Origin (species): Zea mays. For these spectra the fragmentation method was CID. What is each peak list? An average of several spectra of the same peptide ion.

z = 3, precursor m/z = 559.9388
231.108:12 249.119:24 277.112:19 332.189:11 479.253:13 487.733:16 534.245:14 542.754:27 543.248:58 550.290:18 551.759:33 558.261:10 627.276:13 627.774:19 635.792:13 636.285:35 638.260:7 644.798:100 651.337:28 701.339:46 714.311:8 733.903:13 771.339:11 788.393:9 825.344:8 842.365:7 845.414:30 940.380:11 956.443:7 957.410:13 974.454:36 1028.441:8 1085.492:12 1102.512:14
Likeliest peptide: EFLWQEGHTAFANK (almost certain)
PTMs: none
Calculated monoisotopic mass: 1676.7947 Da
Matched intensity: 80%
Cleavages seen: 10 of 13
Order taken from the database: E1-F2, A12-K14
Annotated peaks: a2 at 249.119; b2 at 277.112; y3 at 332.189; y4 at 479.253; y9^2 at 487.733; y10-18^2 at 542.754; y10-17^2 at 543.248; y5 at 550.290; y10^2 at 551.759; b4-18 at 558.261; y11-18^2 at 635.792; y11-17^2 at 636.285; y11^2 at 644.798; y6 at 651.337; y12^2 at 701.339; y7 at 788.393; y8 at 845.414; y9-18 at 956.443; y9 at 974.454; y10-17 at 1085.492; y10 at 1102.512